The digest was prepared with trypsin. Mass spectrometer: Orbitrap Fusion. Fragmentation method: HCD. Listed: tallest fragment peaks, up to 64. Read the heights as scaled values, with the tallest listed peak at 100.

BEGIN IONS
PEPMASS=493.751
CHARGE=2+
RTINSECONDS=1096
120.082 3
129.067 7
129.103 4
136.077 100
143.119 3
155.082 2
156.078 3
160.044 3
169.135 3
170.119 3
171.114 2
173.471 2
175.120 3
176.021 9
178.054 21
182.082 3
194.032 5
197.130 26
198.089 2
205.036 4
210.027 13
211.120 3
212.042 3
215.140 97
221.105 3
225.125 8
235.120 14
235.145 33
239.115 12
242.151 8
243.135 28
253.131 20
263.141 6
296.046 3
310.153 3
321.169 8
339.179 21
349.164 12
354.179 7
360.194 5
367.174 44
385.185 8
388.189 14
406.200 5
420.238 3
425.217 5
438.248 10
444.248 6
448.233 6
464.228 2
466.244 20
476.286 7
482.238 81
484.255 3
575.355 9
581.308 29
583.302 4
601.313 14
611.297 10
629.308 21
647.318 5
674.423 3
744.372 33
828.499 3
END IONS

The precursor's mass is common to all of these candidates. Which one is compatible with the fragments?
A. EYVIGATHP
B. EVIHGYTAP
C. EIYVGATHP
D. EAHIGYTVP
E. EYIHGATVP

C, sequence EIYVGATHP.

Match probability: 99%
Peak labels: 129.067 internal-GA; 136.077 Y immonium; 211.120 internal-TH-CO; 215.140 a2+; 221.105 internal-TH-H2O; 225.125 b2-H2O+; 235.120 y2-H2O+; 235.145 internal-YV-CO; 239.115 internal-TH; 243.135 b2+; 253.131 y2+; 263.141 internal-YV; 310.153 internal-ATH; 354.179 y3+; 367.174 internal-GATH; 388.189 b3-H2O+; 406.200 b3+; 425.217 y4+; 464.228 y5-H2O+; 482.238 y5+; 581.308 y6+; 744.372 y7+